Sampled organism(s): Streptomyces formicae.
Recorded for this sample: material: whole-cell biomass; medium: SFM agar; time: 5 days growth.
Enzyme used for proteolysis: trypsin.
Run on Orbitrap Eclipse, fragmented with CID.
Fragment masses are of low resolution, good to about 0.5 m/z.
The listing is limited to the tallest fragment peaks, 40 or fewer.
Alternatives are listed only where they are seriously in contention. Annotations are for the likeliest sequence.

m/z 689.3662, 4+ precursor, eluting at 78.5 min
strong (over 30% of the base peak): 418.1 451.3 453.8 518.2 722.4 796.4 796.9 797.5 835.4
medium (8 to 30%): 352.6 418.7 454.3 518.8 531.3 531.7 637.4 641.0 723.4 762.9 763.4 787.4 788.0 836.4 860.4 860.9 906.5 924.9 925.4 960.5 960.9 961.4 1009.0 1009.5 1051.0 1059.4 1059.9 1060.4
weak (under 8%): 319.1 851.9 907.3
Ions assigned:
451.3  y1 +K(+304.21)
637.4  y2 +W
319.1  y2^2
796.9  y10^2
531.3  y10^3
860.4  y11^2 +Q
925.4  y12^2 +E
960.9  y13^2 +A
641.0  y13^3
722.4  b4
835.4  b5 +I
906.5  b6 +A
453.8  b6^2
518.2  b7^2 +E
1009.0  b15^2
1059.9  b16^2 +T
787.4  y10-H2O^2
1051.0  b16-NH3^2 or b16-H2O^2
723.4  b4 13C
836.4  b5 13C
907.3  b6 13C
Best match: (+304.21)-VC(+57.02)SAIAEQPELVHDYTWK(+304.21) (near certain)
Modifications: a TMTpro tag on the N-terminus, carbamidomethylation on C2 and a TMTpro tag on K18; Error: +0.5 ppm; Bonds covered: 8 of 17; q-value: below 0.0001; Organism: Streptomyces formicae; Precursor neutral mass: 2753.436 Da